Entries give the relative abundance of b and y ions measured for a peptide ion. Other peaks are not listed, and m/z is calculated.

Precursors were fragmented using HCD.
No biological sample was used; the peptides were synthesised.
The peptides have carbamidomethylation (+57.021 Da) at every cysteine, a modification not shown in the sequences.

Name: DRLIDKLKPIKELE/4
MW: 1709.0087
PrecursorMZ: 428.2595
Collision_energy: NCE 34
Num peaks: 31
148.060 80 y(1)
261.145 10 y(2)
272.135 54 b(2)
360.557 4 b(9)+++
364.713 15 y(6)++
366.569 1 y(9)+++
385.219 100 b(3)
404.911 2 y(10)+++
427.758 17 b(7)++
428.761 12 y(7)++
440.950 8 b(11)+++
483.964 28 b(12)+++
485.303 10 y(8)++
491.806 32 b(8)++
498.303 36 b(4)
518.282 26 y(4)
521.659 15 b(13)+++
540.332 9 b(9)++
549.350 7 y(9)++
596.874 23 b(10)++
606.864 13 y(10)++
613.330 67 b(5)
631.366 11 y(5)
660.922 14 b(11)++
725.443 20 b(12)++
728.419 22 y(6)
741.425 24 b(6)
854.509 17 b(7)
856.514 7 y(7)
969.598 3 y(8)
982.604 10 b(8)

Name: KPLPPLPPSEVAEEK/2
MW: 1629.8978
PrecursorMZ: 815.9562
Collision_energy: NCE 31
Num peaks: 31
147.113 13 y(1)
226.155 14 b(2)
276.155 18 y(2)
339.239 49 b(3)
405.198 3 y(3)
436.292 12 b(4)
476.235 8 y(4)
493.245 6 y(9)++
533.345 2 b(5)
575.304 4 y(5)
578.342 3 b(11)++
598.314 3 y(11)++
613.861 4 b(12)++
646.429 18 b(6)
646.840 100 y(12)++
678.382 2 b(13)++
703.382 4 y(13)++
742.903 3 b(14)++
751.909 3 y(14)++
791.378 2 y(7)
985.484 49 y(9)
1056.609 6 b(10)
1098.568 4 y(10)
1155.677 5 b(11)
1195.620 22 y(11)
1226.714 5 b(12)
1292.673 63 y(12)
1355.757 10 b(13)
1405.757 6 y(13)
1484.800 5 b(14)
1502.810 3 y(14)

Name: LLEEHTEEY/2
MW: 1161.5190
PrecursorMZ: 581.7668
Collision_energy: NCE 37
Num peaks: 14
182.081 100 y(1)
227.175 43 b(2)
311.124 5 y(2)
356.218 7 b(3)
485.261 2 b(4)
491.230 5 b(8)++
622.320 15 b(5)
678.273 31 y(5)
723.367 14 b(6)
807.316 7 y(6)
852.410 17 b(7)
936.358 19 y(7)
981.452 9 b(8)
1049.442 16 y(8)

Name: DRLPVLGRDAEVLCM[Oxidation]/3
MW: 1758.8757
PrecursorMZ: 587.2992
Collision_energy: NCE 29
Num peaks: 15
166.053 34 y(1)
272.135 1 b(2)
326.084 43 y(2)
385.219 1 b(3)
439.168 6 y(3)
454.277 1 b(8)++
511.791 4 b(9)++
538.236 1 y(4)
547.309 1 b(10)++
581.341 1 b(5)
611.831 21 b(11)++
661.365 46 b(12)++
694.425 1 b(6)
717.907 100 b(13)++
797.922 46 b(14)++

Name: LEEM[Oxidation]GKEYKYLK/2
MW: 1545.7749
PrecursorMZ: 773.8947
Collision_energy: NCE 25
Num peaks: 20
147.113 20 y(1)
243.134 24 b(2)
260.197 28 y(2)
372.177 13 b(3)
423.260 26 y(3)
551.355 9 y(4)
588.310 29 y(9)++
644.300 11 b(10)++
652.831 100 y(10)++
700.842 68 b(11)++
714.419 11 y(5)
717.353 16 y(11)++
833.371 11 b(7)
843.461 14 y(6)
996.434 9 b(8)
1028.578 23 y(8)
1124.529 22 b(9)
1287.593 13 b(10)
1304.656 11 y(10)
1400.677 21 b(11)

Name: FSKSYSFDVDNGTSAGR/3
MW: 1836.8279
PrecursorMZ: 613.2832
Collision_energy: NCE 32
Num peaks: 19
175.119 17 y(1)
232.140 11 y(2)
235.108 15 b(2)
303.178 22 y(3)
363.203 4 b(3)
390.210 59 y(4)
450.235 6 b(4)
481.716 26 b(8)++
491.257 31 y(5)
531.251 4 b(9)++
548.279 78 y(6)
662.322 66 y(7)
700.330 28 b(6)
777.349 100 y(8)
847.398 7 b(7)
876.417 18 y(9)
962.425 84 b(8)
991.444 6 y(10)
1176.521 11 b(10)

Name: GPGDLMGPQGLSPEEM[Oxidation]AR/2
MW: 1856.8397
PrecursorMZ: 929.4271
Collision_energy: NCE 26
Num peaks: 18
175.119 7 y(1)
327.130 30 b(4)
440.214 17 b(5)
571.254 25 b(6)
615.793 7 y(11)++
628.276 15 b(7)
644.304 11 y(12)++
709.824 7 y(13)++
748.329 52 y(6)
766.366 18 y(14)++
835.361 57 y(7)
900.916 8 y(17)++
1005.467 45 y(9)
1023.493 17 b(11)
1110.525 17 b(12)
1230.578 53 y(11)
1287.600 100 y(12)
1418.640 38 y(13)